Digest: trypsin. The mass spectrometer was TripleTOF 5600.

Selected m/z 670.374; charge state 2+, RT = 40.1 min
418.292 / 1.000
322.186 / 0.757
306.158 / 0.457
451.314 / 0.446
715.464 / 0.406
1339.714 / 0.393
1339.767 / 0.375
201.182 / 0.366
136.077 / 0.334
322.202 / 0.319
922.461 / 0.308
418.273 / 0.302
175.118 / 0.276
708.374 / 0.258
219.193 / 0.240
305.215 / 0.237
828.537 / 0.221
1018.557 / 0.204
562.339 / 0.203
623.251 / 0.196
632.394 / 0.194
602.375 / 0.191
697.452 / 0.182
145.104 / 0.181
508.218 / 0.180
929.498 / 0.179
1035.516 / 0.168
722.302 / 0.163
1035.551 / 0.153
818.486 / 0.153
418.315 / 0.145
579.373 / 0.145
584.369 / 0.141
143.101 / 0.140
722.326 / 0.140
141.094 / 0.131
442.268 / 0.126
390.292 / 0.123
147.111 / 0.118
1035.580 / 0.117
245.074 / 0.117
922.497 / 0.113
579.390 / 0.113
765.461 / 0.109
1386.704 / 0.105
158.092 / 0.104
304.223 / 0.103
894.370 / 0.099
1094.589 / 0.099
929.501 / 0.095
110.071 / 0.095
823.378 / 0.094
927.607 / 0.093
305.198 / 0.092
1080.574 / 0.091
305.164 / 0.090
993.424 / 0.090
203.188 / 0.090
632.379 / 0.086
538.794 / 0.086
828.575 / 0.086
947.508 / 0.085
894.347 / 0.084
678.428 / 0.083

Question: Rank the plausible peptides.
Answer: (itraq8)-IVDLSADFR (99%)

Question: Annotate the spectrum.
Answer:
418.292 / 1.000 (b1)
322.186 / 0.757 (y2)
306.158 / 0.457 (?)
451.314 / 0.446 (?)
715.464 / 0.406 (?)
1339.714 / 0.393 (?)
1339.767 / 0.375 (?)
201.182 / 0.366 (?)
136.077 / 0.334 (?)
322.202 / 0.319 (?)
922.461 / 0.308 (y8)
418.273 / 0.302 (?)
175.118 / 0.276 (y1)
708.374 / 0.258 (y6)
219.193 / 0.240 (?)
305.215 / 0.237 (?)
828.537 / 0.221 (?)
1018.557 / 0.204 (b7)
562.339 / 0.203 (?)
623.251 / 0.196 (?)
632.394 / 0.194 (b3)
602.375 / 0.191 (?)
697.452 / 0.182 (?)
145.104 / 0.181 (?)
508.218 / 0.180 (?)
929.498 / 0.179 (?)
1035.516 / 0.168 (?)
722.302 / 0.163 (?)
1035.551 / 0.153 (?)
818.486 / 0.153 (?)
418.315 / 0.145 (?)
579.373 / 0.145 (?)
584.369 / 0.141 (?)
143.101 / 0.140 (?)
722.326 / 0.140 (?)
141.094 / 0.131 (?)
442.268 / 0.126 (?)
390.292 / 0.123 (?)
147.111 / 0.118 (?)
1035.580 / 0.117 (?)
245.074 / 0.117 (?)
922.497 / 0.113 (?)
579.390 / 0.113 (?)
765.461 / 0.109 (?)
1386.704 / 0.105 (?)
158.092 / 0.104 (y1-NH3)
304.223 / 0.103 (?)
894.370 / 0.099 (?)
1094.589 / 0.099 (?)
929.501 / 0.095 (?)
110.071 / 0.095 (?)
823.378 / 0.094 (y7)
927.607 / 0.093 (?)
305.198 / 0.092 (?)
1080.574 / 0.091 (?)
305.164 / 0.090 (y2-NH3)
993.424 / 0.090 (?)
203.188 / 0.090 (?)
632.379 / 0.086 (?)
538.794 / 0.086 (?)
828.575 / 0.086 (?)
947.508 / 0.085 (?)
894.347 / 0.084 (?)
678.428 / 0.083 (?)

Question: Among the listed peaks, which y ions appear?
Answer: y1, y2, y6, y7 and y8.

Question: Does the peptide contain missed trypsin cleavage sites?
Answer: Missed sites: 0.

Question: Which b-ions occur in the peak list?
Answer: b1, b3 and b7.

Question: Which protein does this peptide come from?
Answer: Semialdehyde dehydrogenase NAD-binding domain-containing protein (Ahy_A10g049498, A0A445B796), residues 132 to 140 (not unique: other genes encoding it, 2).